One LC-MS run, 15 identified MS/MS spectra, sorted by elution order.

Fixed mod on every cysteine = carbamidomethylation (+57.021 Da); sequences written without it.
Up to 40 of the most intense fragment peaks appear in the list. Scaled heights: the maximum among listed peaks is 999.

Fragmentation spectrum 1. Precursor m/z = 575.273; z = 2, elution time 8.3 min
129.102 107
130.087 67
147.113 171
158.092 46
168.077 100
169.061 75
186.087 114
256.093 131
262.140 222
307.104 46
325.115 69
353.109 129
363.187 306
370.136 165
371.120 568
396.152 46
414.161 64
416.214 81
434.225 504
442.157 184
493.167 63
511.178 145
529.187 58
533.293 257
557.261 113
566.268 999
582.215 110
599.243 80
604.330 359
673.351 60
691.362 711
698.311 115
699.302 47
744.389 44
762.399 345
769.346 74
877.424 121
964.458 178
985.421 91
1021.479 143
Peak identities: 147.113 is y1+, 262.140 is y2+, 363.187 is y3+, 434.225 is y4+, 533.293 is y5+, 604.330 is y6+, 691.362 is y7+, 762.399 is y8+, 877.424 is y9+, 964.458 is y10+, 1021.479 is y11+, 186.087 is b2+, 129.102 is y1-H2O+, 130.087 is y1-NH3+, 416.214 is y4-H2O+, 673.351 is y7-H2O+, 744.389 is y8-H2O+, 168.077 is b2-H2O+, 169.061 is b2-NH3+, 256.093 is b3-NH3+, 370.136 is b4-H2O+, 371.120 is b4-NH3+, 442.157 is b5-NH3+, 529.187 is b6-NH3+, 599.243 is b7-H2O+, 698.311 is b8-H2O+, 769.346 is b9-H2O+, 985.421 is b11-H2O+, 158.092 is a2+, 566.268 is precursor-H2O++
Match: QGSDASAVATDK (confidence 99%)
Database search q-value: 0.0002
Neutral mass: 1148.531 Da

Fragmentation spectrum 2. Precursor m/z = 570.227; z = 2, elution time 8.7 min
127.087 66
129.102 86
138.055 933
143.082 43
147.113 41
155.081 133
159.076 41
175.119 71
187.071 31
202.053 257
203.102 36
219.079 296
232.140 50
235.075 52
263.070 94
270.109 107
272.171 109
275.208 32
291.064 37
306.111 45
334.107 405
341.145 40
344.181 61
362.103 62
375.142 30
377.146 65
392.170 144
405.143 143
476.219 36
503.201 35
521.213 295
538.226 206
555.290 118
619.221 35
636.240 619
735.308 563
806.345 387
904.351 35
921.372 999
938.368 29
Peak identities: 175.119 is y1+, 232.140 is y2+, 392.170 is y3+, 521.213 is y4+, 636.240 is y5+, 735.308 is y6+, 806.345 is y7+, 921.372 is y8+, 219.079 is b2+, 334.107 is b3+, 405.143 is b4+, 375.142 is y3-NH3+, 503.201 is y4-H2O+, 904.351 is y8-NH3+, 155.081 is b2-CH4SO+, 270.109 is b3-CH4SO+, 341.145 is b4-CH4SO+, 306.111 is a3+, 377.146 is a4+, 538.226 is precursor-CH4SO++, 159.076 is internal-DA-CO, 187.071 is internal-DA, 235.075 is internal-M(+15.99)D-CO, 263.070 is internal-M(+15.99)D
Match: AM(+15.99)DAVDECGR (confidence 99%)
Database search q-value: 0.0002
Neutral mass: 1138.439 Da

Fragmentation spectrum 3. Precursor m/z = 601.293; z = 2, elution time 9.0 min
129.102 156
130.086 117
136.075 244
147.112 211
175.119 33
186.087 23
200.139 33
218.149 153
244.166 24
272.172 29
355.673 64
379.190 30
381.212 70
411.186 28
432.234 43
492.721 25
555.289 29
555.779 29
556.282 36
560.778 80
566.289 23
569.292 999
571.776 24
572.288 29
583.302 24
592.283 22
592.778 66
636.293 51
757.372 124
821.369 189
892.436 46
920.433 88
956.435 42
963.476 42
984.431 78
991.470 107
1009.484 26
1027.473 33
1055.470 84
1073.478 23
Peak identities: 147.112 is y1+, 218.149 is y2+, 381.212 is y3+, 566.289 is y5+, 432.234 is b3+, 636.293 is b5+, 821.369 is b7+, 411.186 is b7++, 984.431 is b8+, 492.721 is b8++, 1055.470 is b9+, 129.102 is y1-H2O+, 130.086 is y1-NH3+, 200.139 is y2-H2O+, 572.288 is b5-CH4SO+, 757.372 is b7-CH4SO+, 920.433 is b8-CH4SO+, 991.470 is b9-CH4SO+, 956.435 is a8+, 1027.473 is a9+, 569.292 is precursor-CH4SO++, 592.283 is precursor-H2O++, 592.778 is precursor-NH3++, 136.075 is imm. Y
Match: RFQGM(+15.99)GQYAK (confidence 99%)
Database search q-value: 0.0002
Protein match: AT5g37360/MNJ8_150 (MNJ8.18, Q93Z11)
Neutral mass: 1200.571 Da

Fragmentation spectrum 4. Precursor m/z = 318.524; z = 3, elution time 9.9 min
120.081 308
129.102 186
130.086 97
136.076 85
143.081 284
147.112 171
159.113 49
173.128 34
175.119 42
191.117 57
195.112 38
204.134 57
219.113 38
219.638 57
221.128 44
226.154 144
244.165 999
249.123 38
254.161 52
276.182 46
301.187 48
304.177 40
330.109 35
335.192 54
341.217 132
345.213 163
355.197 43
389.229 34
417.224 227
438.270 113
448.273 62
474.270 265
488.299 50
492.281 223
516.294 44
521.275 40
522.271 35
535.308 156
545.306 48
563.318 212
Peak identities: 147.112 is y1+, 244.165 is y2+, 341.217 is y3+, 438.270 is y4+, 219.638 is y4++, 254.161 is b2+, 417.224 is b3+, 516.294 is b4+, 129.102 is y1-H2O+, 130.086 is y1-NH3+, 226.154 is y2-H2O+, 389.229 is a3+, 488.299 is a4+, 195.112 is internal-PP, 136.076 is imm. Y
Match: RPYVPPPK (confidence 99%)
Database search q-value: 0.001
Neutral mass: 952.550 Da

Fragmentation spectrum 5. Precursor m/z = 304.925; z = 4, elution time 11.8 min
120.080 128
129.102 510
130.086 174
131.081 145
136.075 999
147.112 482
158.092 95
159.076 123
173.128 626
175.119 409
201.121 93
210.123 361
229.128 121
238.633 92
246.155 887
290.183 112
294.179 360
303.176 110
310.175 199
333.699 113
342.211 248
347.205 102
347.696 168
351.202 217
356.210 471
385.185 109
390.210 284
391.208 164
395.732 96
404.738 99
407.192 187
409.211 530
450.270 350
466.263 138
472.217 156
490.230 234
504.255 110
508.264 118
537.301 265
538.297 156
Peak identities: 175.119 is y1+, 246.155 is y2+, 356.210 is b6++, 404.738 is b7++, 158.092 is y1-NH3+, 229.128 is y2-NH3+, 391.208 is y3-H2O+, 347.205 is b6-H2O++, 347.696 is b6-NH3++, 395.732 is b7-H2O++, 136.075 is imm. Y
Match: KERPLSPYAR (confidence 90%)
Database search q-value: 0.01
Neutral mass: 1215.671 Da

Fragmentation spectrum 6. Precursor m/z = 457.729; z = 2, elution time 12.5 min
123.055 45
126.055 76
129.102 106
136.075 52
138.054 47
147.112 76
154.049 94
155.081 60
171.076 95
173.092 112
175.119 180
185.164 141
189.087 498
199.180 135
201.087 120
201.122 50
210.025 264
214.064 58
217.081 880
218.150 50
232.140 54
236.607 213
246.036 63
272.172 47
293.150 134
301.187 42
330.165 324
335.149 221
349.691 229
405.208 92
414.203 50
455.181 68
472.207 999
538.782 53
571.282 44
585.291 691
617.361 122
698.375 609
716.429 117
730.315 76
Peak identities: 175.119 is y1+, 335.149 is y2+, 472.207 is y3+, 585.291 is y4+, 293.150 is y4++, 698.375 is y5+, 349.691 is y5++, 217.081 is b2+, 330.165 is b3+, 455.181 is y3-NH3+, 189.087 is a2+, 201.122 is internal-SL
Match: (+42.01)-SSLLHCR (confidence 99%)
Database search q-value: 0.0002
Neutral mass: 913.443 Da

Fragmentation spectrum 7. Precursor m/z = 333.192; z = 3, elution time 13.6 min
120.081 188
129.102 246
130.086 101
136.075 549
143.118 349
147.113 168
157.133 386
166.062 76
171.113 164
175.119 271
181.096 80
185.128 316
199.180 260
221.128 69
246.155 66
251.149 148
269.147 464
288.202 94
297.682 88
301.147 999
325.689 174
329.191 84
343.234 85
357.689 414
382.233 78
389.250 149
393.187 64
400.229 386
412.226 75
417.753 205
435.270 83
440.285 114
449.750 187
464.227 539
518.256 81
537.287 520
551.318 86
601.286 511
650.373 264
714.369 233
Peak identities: 175.119 is y1+, 246.155 is y2+, 393.187 is y3+, 464.227 is y4+, 601.286 is y5+, 301.147 is y5++, 714.369 is y6+, 357.689 is y6++, 449.750 is y8++, 171.113 is b2+, 412.226 is b8++, 329.191 is y3-CH4SO+, 400.229 is y4-CH4SO+, 537.287 is y5-CH4SO+, 269.147 is y5-CH4SO++, 650.373 is y6-CH4SO+, 325.689 is y6-CH4SO++, 417.753 is y8-CH4SO++, 143.118 is a2+, 157.133 is internal-AI-CO, 185.128 is internal-AI, 251.149 is internal-IH, 435.270 is internal-AIIH
Match: VAIIHAM(+15.99)AR (confidence 99%)
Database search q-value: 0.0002
Neutral mass: 996.554 Da

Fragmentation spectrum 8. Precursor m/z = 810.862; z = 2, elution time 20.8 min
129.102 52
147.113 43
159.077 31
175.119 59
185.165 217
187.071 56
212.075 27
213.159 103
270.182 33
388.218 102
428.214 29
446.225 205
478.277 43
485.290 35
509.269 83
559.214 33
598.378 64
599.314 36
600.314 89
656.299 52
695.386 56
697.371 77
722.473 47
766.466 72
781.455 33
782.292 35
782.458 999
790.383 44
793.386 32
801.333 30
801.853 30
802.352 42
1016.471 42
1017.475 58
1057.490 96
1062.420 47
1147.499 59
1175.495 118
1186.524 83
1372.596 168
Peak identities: 147.113 is y1+, 446.225 is y4+, 559.214 is b5+, 801.333 is b7+, 1062.420 is b9+, 1175.495 is b10+, 129.102 is y1-H2O+, 428.214 is y4-H2O+, 1147.499 is a10+, 801.853 is precursor-H2O++, 802.352 is precursor-NH3++
Match: RGDDDLECTLPSDK (confidence 90%)
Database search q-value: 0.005
Neutral mass: 1619.709 Da

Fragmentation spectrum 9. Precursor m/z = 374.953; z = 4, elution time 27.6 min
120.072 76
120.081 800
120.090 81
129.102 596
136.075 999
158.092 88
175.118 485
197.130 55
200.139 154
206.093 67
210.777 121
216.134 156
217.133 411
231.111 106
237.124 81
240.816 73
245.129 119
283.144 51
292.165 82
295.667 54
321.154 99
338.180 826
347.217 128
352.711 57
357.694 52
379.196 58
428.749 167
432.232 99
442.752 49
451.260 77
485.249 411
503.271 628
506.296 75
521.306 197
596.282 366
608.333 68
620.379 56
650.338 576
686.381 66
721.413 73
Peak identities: 175.118 is y1+, 338.180 is y2+, 485.249 is y3+, 216.134 is b2+, 379.196 is b3+, 620.379 is b5+, 721.413 is b6+, 442.752 is b7++, 158.092 is y1-NH3+, 321.154 is y2-NH3+, 596.282 is y4-NH3+, 292.165 is internal-KY, 506.296 is internal-YKIT, 120.081 is imm. F, 136.075 is imm. Y
Match: SKYKITYQFYR (confidence 99%)
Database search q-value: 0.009
Neutral mass: 1495.783 Da

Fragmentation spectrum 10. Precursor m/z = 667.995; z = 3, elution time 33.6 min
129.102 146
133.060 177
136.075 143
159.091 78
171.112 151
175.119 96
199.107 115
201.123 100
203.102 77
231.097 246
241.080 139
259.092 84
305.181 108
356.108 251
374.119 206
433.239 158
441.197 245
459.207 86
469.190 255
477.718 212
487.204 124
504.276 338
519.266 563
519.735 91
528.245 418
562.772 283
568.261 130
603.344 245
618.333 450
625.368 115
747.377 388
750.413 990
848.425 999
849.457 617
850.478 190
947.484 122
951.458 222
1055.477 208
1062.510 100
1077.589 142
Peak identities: 175.119 is y1+, 519.266 is y4+, 618.333 is y5+, 747.377 is y6+, 848.425 is y7+, 947.484 is y8+, 1062.510 is y9+, 199.107 is b2+, 1055.477 is b9+, 528.245 is b9++, 519.735 is b9-NH3++, 171.112 is a2+, 159.091 is imm. W
Match: TPEKPCLNDVTEVGTWR (confidence 99%)
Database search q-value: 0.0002
Neutral mass: 2000.963 Da
Another precursor seems to contribute: EEDLVFVAGATGK [z=2] - 259.092 is b2+, 305.181 is y3+, 374.119 is b3+, 433.239 is y5+, 487.204 is b4+, 504.276 is y6+, 603.344 is y7+, 750.413 is y8+, 1077.589 is y11+

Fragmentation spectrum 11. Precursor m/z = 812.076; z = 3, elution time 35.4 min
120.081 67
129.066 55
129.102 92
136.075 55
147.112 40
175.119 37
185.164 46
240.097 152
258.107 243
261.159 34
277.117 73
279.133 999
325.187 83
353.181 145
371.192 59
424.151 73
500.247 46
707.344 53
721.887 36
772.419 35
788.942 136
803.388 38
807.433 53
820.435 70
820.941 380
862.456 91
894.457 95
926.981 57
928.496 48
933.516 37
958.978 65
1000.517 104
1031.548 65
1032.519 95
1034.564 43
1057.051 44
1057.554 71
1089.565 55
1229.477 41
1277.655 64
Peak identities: 147.112 is y1+, 721.887 is y14++, 772.419 is y15++, 820.941 is y16++, 894.457 is y17++, 958.978 is y18++, 1032.519 is y19++, 258.107 is b2+, 371.192 is b3+, 129.102 is y1-H2O+, 788.942 is y16-CH4SO++, 862.456 is y17-CH4SO++, 926.981 is y18-CH4SO++, 1000.517 is y19-CH4SO++, 240.097 is b2-H2O+, 353.181 is b3-H2O+, 500.247 is b4-H2O+, 325.187 is internal-PNL, 424.151 is internal-FEM(+15.99), 120.081 is imm. F
Match: EQIFEM(+15.99)PTGGAAIM(+15.99)REGPNLLK (confidence 90%)
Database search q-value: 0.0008
Neutral mass: 2433.206 Da

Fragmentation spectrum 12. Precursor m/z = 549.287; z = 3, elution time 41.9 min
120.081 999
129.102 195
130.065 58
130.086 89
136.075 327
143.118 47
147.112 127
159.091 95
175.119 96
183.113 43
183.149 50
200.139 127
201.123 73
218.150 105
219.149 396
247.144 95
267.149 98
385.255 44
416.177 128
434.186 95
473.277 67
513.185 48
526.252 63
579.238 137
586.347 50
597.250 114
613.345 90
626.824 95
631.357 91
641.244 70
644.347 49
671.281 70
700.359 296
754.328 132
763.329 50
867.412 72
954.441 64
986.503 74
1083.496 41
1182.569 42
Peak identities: 147.112 is y1+, 218.150 is y2+, 626.824 is y10++, 700.359 is y11++, 247.144 is b2+, 129.102 is y1-H2O+, 130.086 is y1-NH3+, 200.139 is y2-H2O+, 201.123 is y2-NH3+, 219.149 is a2+, 120.081 is imm. F
Match: FVFFNFQRENVAK (confidence 90%)
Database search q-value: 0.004
Neutral mass: 1644.839 Da

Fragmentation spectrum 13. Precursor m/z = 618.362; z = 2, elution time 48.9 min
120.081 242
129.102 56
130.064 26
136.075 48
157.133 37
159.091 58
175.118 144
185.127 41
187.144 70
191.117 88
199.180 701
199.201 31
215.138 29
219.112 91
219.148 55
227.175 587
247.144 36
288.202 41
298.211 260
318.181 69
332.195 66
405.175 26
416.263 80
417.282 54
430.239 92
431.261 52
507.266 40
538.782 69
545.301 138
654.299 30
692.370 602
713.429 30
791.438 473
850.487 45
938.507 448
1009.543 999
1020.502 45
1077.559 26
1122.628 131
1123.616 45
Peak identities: 175.118 is y1+, 288.202 is y2+, 416.263 is y3+, 545.301 is y4+, 692.370 is y5+, 791.438 is y6+, 938.507 is y7+, 1009.543 is y8+, 1122.628 is y9+, 227.175 is b2+, 298.211 is b3+, 199.180 is a2+, 157.133 is internal-LA-CO, 185.127 is internal-LA, 191.117 is internal-AF-CO, 219.112 is internal-AF, 219.148 is internal-FV-CO, 247.144 is internal-FV, 318.181 is internal-AFV, 332.195 is internal-LAF, 405.175 is internal-FEQ, 431.261 is internal-LAFV, 120.081 is imm. F
Match: ILAFVFEQIR (confidence 99%)
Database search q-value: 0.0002
Neutral mass: 1234.709 Da

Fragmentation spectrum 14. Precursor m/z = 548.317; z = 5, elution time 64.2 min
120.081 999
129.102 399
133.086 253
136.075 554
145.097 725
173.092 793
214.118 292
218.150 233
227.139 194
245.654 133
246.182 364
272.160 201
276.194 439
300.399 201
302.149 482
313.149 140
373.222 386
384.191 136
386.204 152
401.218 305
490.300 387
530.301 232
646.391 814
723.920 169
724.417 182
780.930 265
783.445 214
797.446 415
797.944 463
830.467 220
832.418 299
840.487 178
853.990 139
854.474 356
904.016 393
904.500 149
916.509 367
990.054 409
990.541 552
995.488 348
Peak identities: 246.182 is y2+, 490.300 is y4+, 245.654 is y4++, 646.391 is y6+, 173.092 is b2+, 272.160 is b3+, 386.204 is b4+, 916.509 is b18++, 990.054 is b19++, 129.102 is y1-H2O+, 530.301 is y5-NH3+, 145.097 is a2+, 214.118 is internal-VN, 302.149 is internal-GPF, 401.218 is internal-VGPF, 120.081 is imm. F
Match: TAVNPLLRGVEVGLAHGFFLVGPFVK (confidence 90%)
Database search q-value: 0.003
Protein match: Photosystem I reaction center subunit XI, chloroplastic (PSAL, Q9SUI4)
Neutral mass: 2736.549 Da

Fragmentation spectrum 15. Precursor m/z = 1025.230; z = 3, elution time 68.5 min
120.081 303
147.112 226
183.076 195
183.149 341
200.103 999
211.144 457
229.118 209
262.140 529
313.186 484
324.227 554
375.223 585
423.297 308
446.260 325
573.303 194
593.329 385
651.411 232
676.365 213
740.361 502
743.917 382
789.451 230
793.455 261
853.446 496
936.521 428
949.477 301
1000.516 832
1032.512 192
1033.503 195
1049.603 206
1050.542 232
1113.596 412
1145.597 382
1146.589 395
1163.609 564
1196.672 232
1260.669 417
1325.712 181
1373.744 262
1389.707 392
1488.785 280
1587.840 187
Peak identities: 147.112 is y1+, 262.140 is y2+, 375.223 is y3+, 446.260 is y4+, 593.329 is y5+, 740.361 is y6+, 853.446 is y7+, 1000.516 is y8+, 1113.596 is y9+, 1389.707 is y11+, 1488.785 is y12+, 1587.840 is y13+, 200.103 is b2+, 313.186 is b3+, 949.477 is b8+, 1163.609 is b10+, 1260.669 is b11+, 1373.744 is b12+, 676.365 is y6-CH4SO+, 789.451 is y7-CH4SO+, 936.521 is y8-CH4SO+, 1049.603 is y9-CH4SO+, 1196.672 is y10-CH4SO+, 1325.712 is y11-CH4SO+, 183.076 is b2-NH3+, 1032.512 is b9-H2O+, 1033.503 is b9-NH3+, 1145.597 is b10-H2O+, 1146.589 is b10-NH3+, 183.149 is internal-LP-CO, 211.144 is internal-LP, 229.118 is internal-VE, 324.227 is internal-LPI, 423.297 is internal-PIIV, 651.411 is internal-PIIVVE, 120.081 is imm. F
Match: AQLFDFNLTLPIIVVEFLFLM(+15.99)FALDK (confidence 99%)
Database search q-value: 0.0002
Neutral mass: 3072.668 Da

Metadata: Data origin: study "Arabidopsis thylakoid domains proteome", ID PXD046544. Sample species: Arabidopsis thaliana. The sample: strain: Col-0; genotype: wild type; material: thylakoid stroma lamellae fraction. Digest: trypsin. MS instrument: Q Exactive | fragmentation: HCD.